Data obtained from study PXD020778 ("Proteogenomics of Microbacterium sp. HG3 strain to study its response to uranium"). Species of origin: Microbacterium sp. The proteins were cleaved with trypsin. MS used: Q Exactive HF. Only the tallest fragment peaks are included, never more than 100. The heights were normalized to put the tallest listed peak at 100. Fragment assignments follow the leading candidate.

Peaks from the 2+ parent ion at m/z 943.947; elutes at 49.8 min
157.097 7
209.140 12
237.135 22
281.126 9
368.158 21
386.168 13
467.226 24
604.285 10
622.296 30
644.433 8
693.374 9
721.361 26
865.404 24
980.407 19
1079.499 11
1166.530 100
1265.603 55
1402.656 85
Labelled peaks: 1166.530 = y10, 1402.656 = y12, 1265.603 = y11, 622.296 = b6, 721.361 = b7, 467.226 = b5-H2O, 865.404 = y7, 237.135 = VH internal, 368.158 = b4-H2O, 386.168 = b4, 209.140 = VH-CO internal, 1079.499 = y9, 604.285 = y5, 281.126 = b3-H2O, 693.374 = a7, 157.097 = a2
Best match: SPNSVHVSVDNFMNSPR
Confidence: secure, 99%
Lower-ranked matches: -
Modifications: none | Elemental formula: C79H123N25O27S | Calculated monoisotopic mass: 1885.8741 Da | Bond coverage: 7 of 16 | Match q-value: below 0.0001 | Observed mass: 1885.879 Da